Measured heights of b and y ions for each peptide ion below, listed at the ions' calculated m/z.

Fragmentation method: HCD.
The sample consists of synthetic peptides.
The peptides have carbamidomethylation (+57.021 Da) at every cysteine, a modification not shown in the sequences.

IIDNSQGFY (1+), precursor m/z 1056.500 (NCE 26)
(182.081 12) "y1"
(227.175 30) "b2"
(329.150 25) "y2"
(342.202 31) "b3"
(386.171 13) "y3"
(456.245 43) "b4"
(514.230 75) "y4"
(543.277 79) "b5"
(601.262 42) "y5"
(671.336 100) "b6"
(715.305 23) "y6"
(728.357 83) "b7"
(943.416 8) "y8"

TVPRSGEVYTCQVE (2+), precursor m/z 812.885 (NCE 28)
(148.060 21) "y1"
(201.123 65) "b2"
(247.129 53) "y2"
(375.187 12) "y3"
(535.218 18) "y4"
(545.780 15) "b10++"
(625.795 10) "b11++"
(636.266 11) "y5"
(689.825 34) "b12++"
(712.827 58) "y12++"
(727.373 28) "b7"
(739.359 35) "b13++"
(799.329 11) "y6"
(826.442 69) "b8"
(989.505 100) "b9"
(1090.553 65) "b10"
(1250.583 40) "b11"
(1378.642 55) "b12"
(1424.647 65) "y12"

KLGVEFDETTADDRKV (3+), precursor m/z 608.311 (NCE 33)
(118.086 15) "y1"
(201.645 15) "y3++"
(242.186 17) "b2"
(246.181 6) "y2"
(259.158 6) "y4++"
(299.208 4) "b3"
(316.672 8) "y5++"
(352.190 21) "y6++"
(398.276 15) "b4"
(402.282 33) "y3"
(402.714 25) "y7++"
(453.238 15) "y8++"
(459.732 2) "b8++"
(517.309 73) "y4"
(517.759 6) "y9++"
(527.319 27) "b5"
(575.273 6) "y10++"
(596.298 10) "b11++"
(632.336 81) "y5"
(648.807 10) "y11++"
(674.387 17) "b6"
(703.373 100) "y6"
(713.328 12) "y12++"
(762.862 4) "y13++"
(789.414 52) "b7"
(791.373 29) "y14++"
(804.421 92) "y7"
(847.915 10) "y15++"
(853.423 4) "b15++"
(905.469 31) "y8"
(918.457 35) "b8"
(1019.504 12) "b9"
(1034.511 12) "y9"
(1120.552 4) "b10"
(1149.538 12) "y10"
(1296.607 6) "y11"
(1425.649 2) "y12"

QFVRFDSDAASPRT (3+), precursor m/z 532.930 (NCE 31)
(120.066 36) "y1"
(230.629 9) "y4++"
(276.134 4) "b2"
(276.167 2) "y2"
(373.219 49) "y3"
(375.203 2) "b3"
(460.251 99) "y4"
(498.233 4) "b8++"
(531.289 100) "y5"
(602.326 49) "y6"
(611.794 17) "y11++"
(661.328 64) "y12++"
(717.353 17) "y7"
(734.863 24) "y13++"
(793.399 3) "b6"
(804.385 17) "y8"
(995.458 8) "b8"
(1066.480 6) "y10"

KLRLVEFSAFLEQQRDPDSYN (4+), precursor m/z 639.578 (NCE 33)
(133.061 100) "y1"
(296.124 11) "y2"
(370.245 1) "b6++"
(443.779 4) "b7++"
(487.295 5) "b8++"
(522.814 24) "b9++"
(595.236 1) "y5"
(596.348 26) "b10++"
(610.440 2) "b5"
(652.890 13) "b11++"
(654.358 3) "b16+++"
(717.411 7) "b12++"
(739.482 3) "b6"
(781.440 2) "b13++"
(845.470 1) "b14++"
(886.551 2) "b7"
(923.520 3) "b15++"
(973.583 2) "b8"
(981.034 11) "b16++"
(1044.620 7) "b9"
(1087.074 7) "b18++"
(1130.590 6) "b19++"
(1191.688 4) "b10"

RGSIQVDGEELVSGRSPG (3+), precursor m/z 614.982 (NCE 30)
(173.092 17) "y2"
(260.124 5) "y3"
(271.656 3) "b5++"
(280.643 2) "y6++"
(301.162 4) "b3"
(321.190 2) "b6++"
(330.177 4) "y7++"
(407.214 2) "b8++"
(414.246 8) "b4"
(416.225 6) "y4"
(471.736 5) "b9++"
(473.247 34) "y5"
(536.257 13) "b10++"
(542.305 15) "b5"
(560.279 100) "y6"
(592.799 4) "b11++"
(641.373 15) "b6"
(659.347 56) "y7"
(756.400 17) "b7"
(772.431 15) "y8"
(792.410 8) "b15++"
(813.421 12) "b8"
(835.926 10) "b16++"
(901.474 7) "y9"
(942.464 15) "b9"
(1071.506 44) "b10"
(1184.591 20) "b11"

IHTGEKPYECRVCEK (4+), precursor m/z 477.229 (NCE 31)
(147.113 11) "y1"
(251.150 52) "b2"
(268.131 4) "y4++"
(276.155 2) "y2"
(352.198 6) "b3"
(409.219 14) "b4"
(414.186 41) "y9+++"
(426.197 22) "y6++"
(436.186 4) "y3"
(456.885 3) "y10+++"
(490.718 9) "y7++"
(518.906 11) "y12+++"
(528.261 1) "b9++"
(535.254 6) "y4"
(538.262 10) "b5"
(552.589 79) "y13+++"
(572.250 34) "y8++"
(587.268 6) "b14+++"
(598.275 30) "y14+++"
(620.776 100) "y9++"
(666.357 2) "b6"
(684.824 9) "y10++"
(749.345 3) "y11++"
(777.856 6) "y12++"
(828.379 4) "y13++"
(851.386 4) "y6"
(980.429 5) "y7"
(1143.492 3) "y8"
(1240.545 4) "y9"